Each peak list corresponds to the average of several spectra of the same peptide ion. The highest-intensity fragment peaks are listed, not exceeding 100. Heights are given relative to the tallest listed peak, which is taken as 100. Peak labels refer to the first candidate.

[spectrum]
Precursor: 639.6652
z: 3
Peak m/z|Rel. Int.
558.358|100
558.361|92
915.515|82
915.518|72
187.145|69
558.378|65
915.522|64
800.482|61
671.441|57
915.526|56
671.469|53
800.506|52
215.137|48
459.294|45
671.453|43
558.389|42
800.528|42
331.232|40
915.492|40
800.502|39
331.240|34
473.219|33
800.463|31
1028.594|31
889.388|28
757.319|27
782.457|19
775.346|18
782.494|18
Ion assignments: y3 (331.232), y4 (459.294), y5 (558.361), y6 (671.441), y7 (800.482), y8 (915.515), y9 (1028.594), b2 (215.137), b4 (473.219), b7 (775.346), b8 (889.388), b7-H2O (757.319), a2 (187.145)
Peptide candidates:
- TLEETNSNLDEIVQLAK, probability 99%
Theoretical neutral mass: 1915.9739 Da; Share of listed intensity explained: 45%; Backbone bonds with an ion: 10 of 16; Order not shown by the fragments: T1-L2, T5-S7, L15-K17

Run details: The sample comes from Zea mays. These are CID spectra.